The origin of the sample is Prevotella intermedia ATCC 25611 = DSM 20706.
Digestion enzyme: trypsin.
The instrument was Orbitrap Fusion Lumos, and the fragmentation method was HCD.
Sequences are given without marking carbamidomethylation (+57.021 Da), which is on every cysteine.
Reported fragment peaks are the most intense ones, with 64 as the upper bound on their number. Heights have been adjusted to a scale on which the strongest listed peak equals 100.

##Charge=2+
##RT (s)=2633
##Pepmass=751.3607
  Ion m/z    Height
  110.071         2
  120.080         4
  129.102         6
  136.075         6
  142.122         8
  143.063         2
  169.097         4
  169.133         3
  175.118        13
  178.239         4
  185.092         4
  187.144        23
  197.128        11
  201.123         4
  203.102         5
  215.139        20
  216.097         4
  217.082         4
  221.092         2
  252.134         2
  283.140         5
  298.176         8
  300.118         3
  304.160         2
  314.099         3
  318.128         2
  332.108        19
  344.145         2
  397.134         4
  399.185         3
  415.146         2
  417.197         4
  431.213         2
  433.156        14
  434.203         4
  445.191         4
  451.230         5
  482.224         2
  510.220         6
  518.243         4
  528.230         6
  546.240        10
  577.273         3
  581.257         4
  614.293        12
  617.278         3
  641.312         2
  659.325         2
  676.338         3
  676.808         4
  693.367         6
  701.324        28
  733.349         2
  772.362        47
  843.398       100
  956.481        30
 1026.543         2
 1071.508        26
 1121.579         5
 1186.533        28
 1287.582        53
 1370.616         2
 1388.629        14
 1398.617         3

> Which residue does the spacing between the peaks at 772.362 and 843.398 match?
The observed gap, 71.036, agrees with the residue mass of alanine (A), 71.037.

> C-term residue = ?
Arginine [R].

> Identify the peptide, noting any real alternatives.
- ITTDDIAASYFER, 99%

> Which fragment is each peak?
843.40 y7, 1287.58 y11, 772.36 y6, 956.48 y8, 701.32 y5, 1186.53 y10, 1071.51 y9, 187.14 a2, 215.14 b2, 332.11 int TDD, 1388.63 y12, 433.16 int TTDD, 175.12 y1, 614.29 y4, 197.13 b2-H2O, 546.24 b5, 298.18 b3-H2O, 136.08 imm. Y, 528.23 b5-H2O, 203.10 int TT, 451.23 y3, 518.24 a5, 185.09 int TT-H2O, 445.19 int TDDI, 120.08 imm. F, 217.08 int TD, 434.20 y3-NH3, 314.10 int TDD-H2O, 300.12 int TTD-H2O, 344.15 int DDI, 304.16 y2, 318.13 int TTD, 659.33 b6, 641.31 b6-H2O, 431.21 b4, 1370.62 y12-H2O